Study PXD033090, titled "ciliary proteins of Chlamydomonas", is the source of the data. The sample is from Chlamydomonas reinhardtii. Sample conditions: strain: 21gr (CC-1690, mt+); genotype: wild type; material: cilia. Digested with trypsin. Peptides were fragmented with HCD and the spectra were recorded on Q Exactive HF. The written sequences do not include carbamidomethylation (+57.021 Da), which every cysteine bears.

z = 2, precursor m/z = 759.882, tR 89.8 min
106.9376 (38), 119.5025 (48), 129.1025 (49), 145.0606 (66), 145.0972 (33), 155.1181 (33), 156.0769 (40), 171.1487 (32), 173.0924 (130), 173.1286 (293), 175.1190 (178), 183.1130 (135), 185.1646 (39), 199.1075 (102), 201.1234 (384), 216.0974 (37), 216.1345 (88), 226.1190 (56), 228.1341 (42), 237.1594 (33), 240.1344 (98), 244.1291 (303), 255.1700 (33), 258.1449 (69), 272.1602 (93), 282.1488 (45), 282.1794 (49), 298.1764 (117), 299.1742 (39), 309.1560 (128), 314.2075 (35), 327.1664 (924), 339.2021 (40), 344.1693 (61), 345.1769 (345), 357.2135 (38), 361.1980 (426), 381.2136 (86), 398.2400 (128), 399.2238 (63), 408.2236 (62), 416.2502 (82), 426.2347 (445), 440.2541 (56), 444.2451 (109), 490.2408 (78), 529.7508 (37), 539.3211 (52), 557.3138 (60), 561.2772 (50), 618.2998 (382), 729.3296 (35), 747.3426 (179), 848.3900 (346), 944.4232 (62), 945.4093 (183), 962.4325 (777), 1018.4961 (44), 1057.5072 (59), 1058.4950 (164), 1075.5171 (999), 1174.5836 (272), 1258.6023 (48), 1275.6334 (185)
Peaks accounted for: {"y1": 175.1190, "y2": 361.1980, "y3": 490.2408, "y4": 561.2772, "y5": 618.2998, "y6": 747.3426, "y7": 848.3900, "y8": 962.4325, "y9": 1075.5171, "y10": 1174.5836, "y11": 1275.6334, "b2": 145.0606, "b3": 244.1291, "b4": 345.1769, "b5": 444.2451, "y2-NH3": 344.1693, "y6-H2O": 729.3296, "y8-H2O": 944.4232, "y8-NH3": 945.4093, "y9-H2O": 1057.5072, "y9-NH3": 1058.4950, "y9-NH3^2+": 529.7508, "y11-NH3": 1258.6023, "b3-H2O": 226.1190, "b4-H2O": 327.1664, "b5-H2O": 426.2347, "b6-H2O": 539.3211, "a3": 216.1345, "a5": 416.2502, "internal VT-CO": 173.1286, "internal VT-H2O": 183.1130, "internal VT": 201.1234, "internal NT": 216.0974, "internal LN": 228.1341, "internal GVT-H2O": 240.1344, "internal GVT": 258.1449, "internal TVL": 314.2075, "internal GVTV": 357.2135}
Proposed peptide: SGVTVLNTEGAEWR, probability 0.99
PTMs: none | Formula: C65H103N19O23 | Calculated mass: 1517.7474 Da | Bond coverage: 12 of 13 | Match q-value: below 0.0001 | Measured neutral mass: 1517.749 Da